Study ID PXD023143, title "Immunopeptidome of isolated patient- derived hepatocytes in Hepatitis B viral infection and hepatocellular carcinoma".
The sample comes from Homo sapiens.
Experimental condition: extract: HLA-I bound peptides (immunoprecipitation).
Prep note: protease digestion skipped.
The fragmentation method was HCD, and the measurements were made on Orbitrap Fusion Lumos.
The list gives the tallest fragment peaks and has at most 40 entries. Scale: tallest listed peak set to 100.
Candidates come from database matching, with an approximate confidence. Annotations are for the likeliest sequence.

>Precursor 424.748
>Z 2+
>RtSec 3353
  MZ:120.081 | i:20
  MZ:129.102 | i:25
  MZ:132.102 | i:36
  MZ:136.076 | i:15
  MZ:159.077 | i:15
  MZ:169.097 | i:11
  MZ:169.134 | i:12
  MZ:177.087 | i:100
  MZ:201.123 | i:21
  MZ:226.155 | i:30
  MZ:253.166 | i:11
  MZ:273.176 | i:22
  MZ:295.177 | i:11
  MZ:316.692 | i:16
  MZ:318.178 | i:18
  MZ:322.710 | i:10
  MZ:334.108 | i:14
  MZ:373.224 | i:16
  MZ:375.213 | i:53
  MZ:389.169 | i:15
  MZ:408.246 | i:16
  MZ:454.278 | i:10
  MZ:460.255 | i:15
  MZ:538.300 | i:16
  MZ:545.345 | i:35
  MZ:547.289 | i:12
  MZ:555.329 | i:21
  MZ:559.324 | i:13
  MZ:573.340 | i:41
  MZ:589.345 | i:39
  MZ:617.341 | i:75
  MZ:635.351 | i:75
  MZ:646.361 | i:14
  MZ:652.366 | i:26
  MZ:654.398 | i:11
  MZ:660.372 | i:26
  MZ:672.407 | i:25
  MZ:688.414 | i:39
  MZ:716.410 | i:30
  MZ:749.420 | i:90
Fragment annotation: 177.09: y2 +SA | 652.37: y6 | 749.42: y7 +P | 375.21: y7++ | 559.32: b5 | 672.41: b6 +I | 159.08: y2-H2O | 454.28: b4-H2O | 654.40: b6-H2O | 169.13: a2 | 201.12: internal SI | 226.16: internal PK | 373.22: internal PKF | 460.26: internal PKFS | 573.34: internal PKFSI | 660.37: internal PKFSIS | 120.08: immonium F
Proposed peptide: VPKFSISA, probability 0.99
Matched intensity: 48%; Bond coverage: 4 of 7; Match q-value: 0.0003; Protein: Thyroxine-binding globulin (SERPINA7, P05543); Species: Homo sapiens; Order not fixed by the main ion series: K3-S5, S7-A8